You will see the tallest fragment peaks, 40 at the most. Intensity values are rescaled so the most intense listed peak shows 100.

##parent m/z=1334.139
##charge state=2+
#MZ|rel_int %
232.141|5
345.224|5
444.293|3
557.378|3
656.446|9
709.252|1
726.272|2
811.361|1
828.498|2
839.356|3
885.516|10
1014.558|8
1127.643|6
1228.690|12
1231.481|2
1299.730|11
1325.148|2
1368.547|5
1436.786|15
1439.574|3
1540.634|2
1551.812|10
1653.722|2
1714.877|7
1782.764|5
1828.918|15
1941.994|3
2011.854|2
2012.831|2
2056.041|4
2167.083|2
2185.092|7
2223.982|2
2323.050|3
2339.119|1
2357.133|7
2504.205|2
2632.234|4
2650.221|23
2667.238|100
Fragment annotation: 232.141 y2, 345.224 y3, 444.293 y4, 557.378 y5, 656.446 y6, 828.498 y8, 885.516 y9, 1014.558 y10, 1127.643 y11, 1228.690 y12, 1299.730 y13, 1436.786 y14, 1551.812 y15, 1714.877 y16, 1828.918 y17, 1941.994 y18, 2056.041 y19, 2185.092 y20, 2357.133 y22, 2504.205 y23, 726.272 b6, 839.356 b7, 1231.481 b10, 1368.547 b11, 1439.574 b12, 1540.634 b13, 1653.722 b14, 1782.764 b15, 2223.982 b20, 2323.050 b21, 2167.083 y20-H2O, 2339.119 y22-H2O, 709.252 b6-NH3, 811.361 a7
Top hit: YFGDENINYDHATLEGGDVLVIGR
Assignment confidence: high, 99%
Other candidates: nothing close
Modifications: none; Calculated monoisotopic mass: 2666.2613 Da; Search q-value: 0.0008

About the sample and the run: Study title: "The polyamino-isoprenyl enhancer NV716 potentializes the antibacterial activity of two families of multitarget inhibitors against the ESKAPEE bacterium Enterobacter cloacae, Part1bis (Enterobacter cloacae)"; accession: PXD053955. Sample source (organism): Enterobacter cloacae. Sample details: strain: ATCC 23355; material: cell lysate; extract: streptavidin enrichment of click-labelled proteins. Enzyme used for proteolysis: trypsin. Data were collected on Q Exactive Plus. These are deconvoluted peaks, so an ion of higher charge, the precursor included, can appear at its 1+ m/z.